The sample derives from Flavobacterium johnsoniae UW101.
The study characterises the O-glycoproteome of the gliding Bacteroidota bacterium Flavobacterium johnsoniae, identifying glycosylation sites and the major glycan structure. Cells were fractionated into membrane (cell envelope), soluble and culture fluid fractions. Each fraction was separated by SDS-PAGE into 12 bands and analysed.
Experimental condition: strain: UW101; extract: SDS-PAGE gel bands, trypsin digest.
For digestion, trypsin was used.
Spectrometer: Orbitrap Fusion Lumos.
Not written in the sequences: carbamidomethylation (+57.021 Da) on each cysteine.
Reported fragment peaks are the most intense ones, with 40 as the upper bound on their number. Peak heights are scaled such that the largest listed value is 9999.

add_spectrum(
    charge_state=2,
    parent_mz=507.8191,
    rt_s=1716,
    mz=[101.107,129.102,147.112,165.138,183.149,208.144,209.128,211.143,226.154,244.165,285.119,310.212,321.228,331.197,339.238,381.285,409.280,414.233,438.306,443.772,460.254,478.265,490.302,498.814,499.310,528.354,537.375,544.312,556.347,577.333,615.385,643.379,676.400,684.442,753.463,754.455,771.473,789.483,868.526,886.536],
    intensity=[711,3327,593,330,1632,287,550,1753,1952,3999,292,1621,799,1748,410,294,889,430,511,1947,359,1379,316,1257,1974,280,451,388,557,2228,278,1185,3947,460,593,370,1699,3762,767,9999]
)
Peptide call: KPLVVFSPK (secure, 99%)
Mods: none; Calculated mass: 1013.6274 Da; Explained intensity: 92%; Backbone bonds with an ion: 8 of 8; Neutral mass: 1013.624 Da
Ions assigned:
- a1, 101.107
- y1-H2O, 129.102
- y1, 147.112
- b2-H2O, 208.144
- b2-NH3, 209.128
- b4-NH3++, 211.143
- b2, 226.154
- y2, 244.165
- int(PLV), 310.212
- b3-H2O, 321.228
- y3, 331.197
- b3, 339.238
- int(PLVV), 409.280
- b4, 438.306
- y8++, 443.772
- y4-H2O, 460.254
- y4, 478.265
- parent-H2O++, 498.814
- parent-NH3++, 499.310
- b5, 537.375
- int(PLVVF), 556.347
- y5, 577.333
- int(PLVVFS), 643.379
- y6, 676.400
- b6, 684.442
- b7-H2O, 753.463
- b7, 771.473
- y7, 789.483
- b8, 868.526
- y8, 886.536